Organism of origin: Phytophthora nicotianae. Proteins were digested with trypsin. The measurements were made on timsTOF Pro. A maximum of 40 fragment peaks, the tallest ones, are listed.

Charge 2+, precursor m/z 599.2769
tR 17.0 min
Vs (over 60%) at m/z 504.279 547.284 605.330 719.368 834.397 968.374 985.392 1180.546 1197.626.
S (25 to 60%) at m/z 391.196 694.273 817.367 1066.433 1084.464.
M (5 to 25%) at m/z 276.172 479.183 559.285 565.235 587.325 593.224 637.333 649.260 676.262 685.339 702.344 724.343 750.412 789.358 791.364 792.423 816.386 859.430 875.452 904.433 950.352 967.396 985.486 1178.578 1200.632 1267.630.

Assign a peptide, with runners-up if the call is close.
IVC[Trioxidation]DNTLDTR
Confidence: strong, 90%

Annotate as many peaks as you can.
276.172 y2 | 391.196 y3 | 479.183 b4 | 504.279 y4 | 587.325 y5-H2O | 593.224 b5 | 605.330 y5 | 676.262 b6-H2O | 694.273 b6 | 702.344 y6-NH3 | 719.368 y6 | 789.358 b7-H2O | 816.386 y7-H2O | 817.367 y7-NH3 | 834.397 y7 | 968.374 y8-NH3 | 985.392 y8 | 1084.464 y9

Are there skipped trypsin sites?
None.

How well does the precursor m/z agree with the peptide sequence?
Calc. m/z 599.2744, error +4.1 ppm.

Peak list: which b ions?
b4, b5 and b6.